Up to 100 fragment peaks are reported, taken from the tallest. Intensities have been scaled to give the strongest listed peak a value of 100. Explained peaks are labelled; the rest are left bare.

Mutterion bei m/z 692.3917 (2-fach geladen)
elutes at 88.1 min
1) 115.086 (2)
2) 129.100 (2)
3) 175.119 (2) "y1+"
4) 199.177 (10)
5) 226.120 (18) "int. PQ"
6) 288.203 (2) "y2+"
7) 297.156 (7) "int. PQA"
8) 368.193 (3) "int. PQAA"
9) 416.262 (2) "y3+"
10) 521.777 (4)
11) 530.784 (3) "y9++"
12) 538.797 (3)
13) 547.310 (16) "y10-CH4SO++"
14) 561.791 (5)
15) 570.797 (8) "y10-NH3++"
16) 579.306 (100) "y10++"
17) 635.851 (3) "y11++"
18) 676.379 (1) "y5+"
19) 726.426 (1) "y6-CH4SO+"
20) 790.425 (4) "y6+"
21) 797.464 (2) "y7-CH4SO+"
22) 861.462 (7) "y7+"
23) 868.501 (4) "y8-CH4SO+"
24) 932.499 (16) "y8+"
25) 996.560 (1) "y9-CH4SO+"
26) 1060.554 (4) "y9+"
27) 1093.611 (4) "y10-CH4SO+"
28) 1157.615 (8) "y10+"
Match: LLPQAANM(ox)LQLR 99%
Calculated monoisotopic mass: 1382.7704 Da; Precursor error: -1.1 ppm; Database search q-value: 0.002; From protein: Venom allergen/ancylostoma secreted protein-like 9 (G4XWX8); Taxon: Heligmosomoides polygyrus; Precursor neutral mass: 1382.769 Da; Order taken from the database: M8-L9

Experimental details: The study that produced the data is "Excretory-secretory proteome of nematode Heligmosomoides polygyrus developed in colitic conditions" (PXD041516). The specimen is from Heligmosomoides polygyrus bakeri. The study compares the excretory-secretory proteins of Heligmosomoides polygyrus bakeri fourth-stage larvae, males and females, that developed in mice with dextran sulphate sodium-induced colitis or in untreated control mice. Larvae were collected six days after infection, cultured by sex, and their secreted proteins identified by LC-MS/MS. L4 larvae collected 6 days post infection, cultured in vitro by sex; excretory-secretory proteins trypsin digested; LC-MS/MS on LTQ Orbitrap Elite (HCD); Mascot search against NCBInr Nematoda. Sample conditions: material: excretory-secretory products; time: L4 stage (6 days post infection). Cleavage enzyme: trypsin. The instrument in this experiment was LTQ Orbitrap Elite.